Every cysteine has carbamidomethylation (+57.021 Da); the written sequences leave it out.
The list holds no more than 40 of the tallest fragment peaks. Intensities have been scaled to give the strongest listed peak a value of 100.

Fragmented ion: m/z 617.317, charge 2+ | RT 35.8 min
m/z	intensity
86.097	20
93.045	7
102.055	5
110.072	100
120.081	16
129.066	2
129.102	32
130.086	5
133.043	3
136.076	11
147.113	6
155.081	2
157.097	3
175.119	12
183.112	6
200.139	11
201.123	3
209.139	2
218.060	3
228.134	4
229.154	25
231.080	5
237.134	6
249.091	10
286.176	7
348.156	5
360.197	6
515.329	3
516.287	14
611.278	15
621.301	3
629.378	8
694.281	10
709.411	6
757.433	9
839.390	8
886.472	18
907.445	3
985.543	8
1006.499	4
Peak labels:
mz,ion
86.097,imm(L/I)
886.472,y8
516.287,y5
175.119,y1
249.091,b2
757.433,y7
629.378,y6
985.543,y9
360.197,y3
102.055,imm(E)
231.080,b2-H2O
348.156,b3
Leading candidate: M[Oxidation]TVEQIGVGQR (99%)
Molecular formula: C50H88N16O18S
Calculated monoisotopic mass: 1232.6183 Da
Explained intensity: 28%
Bond coverage: 7 of 10
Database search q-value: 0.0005
Neutral mass: 1232.619 Da

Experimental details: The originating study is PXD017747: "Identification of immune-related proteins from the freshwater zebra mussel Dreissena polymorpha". Sample from Dreissena polymorpha. Enzyme: trypsin. Measured on Q Exactive HF.